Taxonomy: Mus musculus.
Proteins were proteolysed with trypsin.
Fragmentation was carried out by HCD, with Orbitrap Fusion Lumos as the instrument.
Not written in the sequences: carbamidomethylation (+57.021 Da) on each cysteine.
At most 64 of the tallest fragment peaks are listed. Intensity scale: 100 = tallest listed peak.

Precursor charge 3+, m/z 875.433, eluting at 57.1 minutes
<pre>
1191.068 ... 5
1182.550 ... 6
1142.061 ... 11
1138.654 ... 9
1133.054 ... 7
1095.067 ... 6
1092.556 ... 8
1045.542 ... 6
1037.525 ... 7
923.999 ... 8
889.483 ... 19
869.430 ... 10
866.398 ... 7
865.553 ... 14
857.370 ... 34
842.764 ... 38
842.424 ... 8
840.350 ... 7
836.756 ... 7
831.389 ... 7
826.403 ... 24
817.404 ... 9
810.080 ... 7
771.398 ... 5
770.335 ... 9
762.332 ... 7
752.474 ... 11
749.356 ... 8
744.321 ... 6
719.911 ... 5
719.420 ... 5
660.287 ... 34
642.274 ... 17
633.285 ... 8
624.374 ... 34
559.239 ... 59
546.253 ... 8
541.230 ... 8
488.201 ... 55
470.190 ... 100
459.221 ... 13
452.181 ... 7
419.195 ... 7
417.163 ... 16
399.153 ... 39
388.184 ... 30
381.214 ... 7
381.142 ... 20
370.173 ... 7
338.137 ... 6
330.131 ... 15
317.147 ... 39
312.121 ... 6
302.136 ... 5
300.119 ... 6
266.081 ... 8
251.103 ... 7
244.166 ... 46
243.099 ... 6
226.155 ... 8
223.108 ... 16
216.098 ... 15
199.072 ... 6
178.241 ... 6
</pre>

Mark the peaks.
mz,ion
244.17,y2
624.37,y6
752.47,y7
865.55,y8
1138.65,y10
719.42,y13^2+
889.48,y16^2+
251.10,b2
338.14,b3
1191.07,b21^2+
226.16,y2-H2O
924.00,y17-H3PO4^2+
1045.54,y19-H3PO4^2+
419.20,b4-H2O
749.36,b7-H3PO4
831.39,b15-H3PO4^2+
1092.56,b20-H3PO4^2+
1142.06,b21-H3PO4^2+
1182.55,b21-NH3^2+
223.11,a2
842.76,p-H3PO4^3+
869.43,p-H2O^3+
302.14,int SVD
381.21,int PPSV
470.19,int PQDE

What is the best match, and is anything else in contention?
SYSVDKS[+79.9663]PQDEGLCLLKPPSVPK
Match confidence: high, 98%